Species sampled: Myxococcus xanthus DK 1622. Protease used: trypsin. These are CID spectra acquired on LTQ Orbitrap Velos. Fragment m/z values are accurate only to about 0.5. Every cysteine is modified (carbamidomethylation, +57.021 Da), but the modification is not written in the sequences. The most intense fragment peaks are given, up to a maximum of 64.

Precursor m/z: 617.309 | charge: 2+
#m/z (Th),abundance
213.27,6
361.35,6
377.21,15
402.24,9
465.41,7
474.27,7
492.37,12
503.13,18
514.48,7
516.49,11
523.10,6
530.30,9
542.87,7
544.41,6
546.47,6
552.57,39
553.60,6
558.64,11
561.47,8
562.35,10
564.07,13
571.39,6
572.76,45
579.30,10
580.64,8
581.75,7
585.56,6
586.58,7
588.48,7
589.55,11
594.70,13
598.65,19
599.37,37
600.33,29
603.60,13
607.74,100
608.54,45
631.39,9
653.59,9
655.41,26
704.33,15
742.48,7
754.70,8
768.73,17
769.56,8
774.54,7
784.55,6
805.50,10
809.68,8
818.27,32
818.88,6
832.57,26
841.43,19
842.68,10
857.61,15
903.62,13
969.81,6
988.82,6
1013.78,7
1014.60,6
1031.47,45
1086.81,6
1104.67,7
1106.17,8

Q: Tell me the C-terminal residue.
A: A (alanine).

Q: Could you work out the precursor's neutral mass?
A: M = (m/z − 1.00728) × 2 = 1232.603 Da.

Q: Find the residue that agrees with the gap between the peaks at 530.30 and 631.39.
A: The interval measures 101.09 and matches threonine (T), residue mass 101.05.

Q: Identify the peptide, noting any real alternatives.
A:
  YVNPETGAAQLA | 99%

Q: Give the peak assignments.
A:
| m/z | ion |
|---|---|
| 377.21 | b3 |
| 402.24 | y4 |
| 474.27 | b4 |
| 530.30 | y6 |
| 585.56 | b5-H2O |
| 586.58 | b5-NH3 |
| 603.60 | b5 |
| 631.39 | y7 |
| 704.33 | b6 |
| 742.48 | y8-H2O |
| 832.57 | b8 |
| 857.61 | y9 |
| 903.62 | b9 |
| 1013.78 | b10-H2O |
| 1031.47 | b10 |

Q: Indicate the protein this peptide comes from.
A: Putative lipoprotein MlpA (mlpA, P38371), residues 72 to 83 (not unique: other genes encoding it, 1).

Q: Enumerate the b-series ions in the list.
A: b3, b4, b5, b6, b8, b9 and b10.

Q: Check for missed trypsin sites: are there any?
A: There are none.